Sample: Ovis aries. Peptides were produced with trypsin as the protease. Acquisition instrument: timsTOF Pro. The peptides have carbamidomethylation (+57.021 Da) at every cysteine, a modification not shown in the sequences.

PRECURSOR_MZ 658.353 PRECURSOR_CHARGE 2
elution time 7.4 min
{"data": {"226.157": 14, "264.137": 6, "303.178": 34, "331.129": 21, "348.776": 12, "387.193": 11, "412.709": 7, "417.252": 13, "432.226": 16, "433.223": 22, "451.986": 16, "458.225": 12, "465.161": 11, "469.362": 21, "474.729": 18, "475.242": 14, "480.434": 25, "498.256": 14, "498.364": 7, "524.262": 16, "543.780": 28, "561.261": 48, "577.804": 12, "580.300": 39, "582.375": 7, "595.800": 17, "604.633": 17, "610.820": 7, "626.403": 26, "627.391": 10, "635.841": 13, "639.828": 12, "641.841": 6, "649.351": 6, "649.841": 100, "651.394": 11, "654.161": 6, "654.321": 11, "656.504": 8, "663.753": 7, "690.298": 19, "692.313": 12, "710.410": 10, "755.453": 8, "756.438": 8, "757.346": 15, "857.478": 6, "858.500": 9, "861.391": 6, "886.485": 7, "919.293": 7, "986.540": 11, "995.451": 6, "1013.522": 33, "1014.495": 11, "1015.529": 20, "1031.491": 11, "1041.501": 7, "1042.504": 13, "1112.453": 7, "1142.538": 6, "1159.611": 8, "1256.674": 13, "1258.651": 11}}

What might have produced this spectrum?
RKVLEEEEQR (0.99)

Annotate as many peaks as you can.
649.841 -> p-NH3++, 561.261 -> y4, 580.300 -> y9++, 303.178 -> y2, 1013.522 -> b8, 626.403 -> b5, 690.298 -> y5, 432.226 -> y3, 498.256 -> b8-H2O++, 1031.491 -> y8, 755.453 -> b6, 1159.611 -> y9, 649.351 -> p-H2O++

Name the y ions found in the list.
y2, y3, y4, y5, y8 and y9.